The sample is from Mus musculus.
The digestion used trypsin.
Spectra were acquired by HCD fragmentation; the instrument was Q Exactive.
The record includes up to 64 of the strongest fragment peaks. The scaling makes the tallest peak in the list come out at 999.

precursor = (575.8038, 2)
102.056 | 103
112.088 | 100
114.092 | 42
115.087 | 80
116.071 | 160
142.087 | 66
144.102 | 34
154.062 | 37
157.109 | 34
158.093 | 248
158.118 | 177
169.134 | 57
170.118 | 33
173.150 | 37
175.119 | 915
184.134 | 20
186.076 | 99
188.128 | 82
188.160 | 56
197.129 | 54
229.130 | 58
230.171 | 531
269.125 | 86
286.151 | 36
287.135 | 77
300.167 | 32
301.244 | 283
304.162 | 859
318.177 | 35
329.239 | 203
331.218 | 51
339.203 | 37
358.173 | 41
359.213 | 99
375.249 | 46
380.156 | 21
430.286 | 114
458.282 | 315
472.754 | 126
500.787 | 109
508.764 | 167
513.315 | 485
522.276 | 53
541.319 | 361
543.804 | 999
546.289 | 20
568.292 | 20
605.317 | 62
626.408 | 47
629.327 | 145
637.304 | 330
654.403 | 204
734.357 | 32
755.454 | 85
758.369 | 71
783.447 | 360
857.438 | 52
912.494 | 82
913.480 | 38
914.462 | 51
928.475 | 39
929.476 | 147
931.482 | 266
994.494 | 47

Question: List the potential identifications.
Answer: [TMT6plex]-VEM[Oxidation]LEER (prob. 85%); alternatively [TMT6plex]-LDM[Oxidation]EIER (prob. 10%)
More than one sequence is compatible with the scan.

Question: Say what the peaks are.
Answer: 102.056 is Imm-E, 112.088 is Imm-R-NH3, 157.109 is y1-H2O, 158.093 is y1-NH3, 175.119 is y1, 230.171 is cleaved tag, 286.151 is y2-H2O, 287.135 is y2-NH3, 301.244 is a1, 304.162 is y2, 329.239 is b1, 430.286 is a2, 458.282 is b2, 541.319 is b3-CH4SO, 543.804 is parent-CH4SO^2+, 546.289 is y4, 605.317 is b3, 629.327 is y5-CH4SO, 654.403 is b4-CH4SO, 758.369 is y6-CH4SO, 783.447 is b5-CH4SO, 912.494 is b6-CH4SO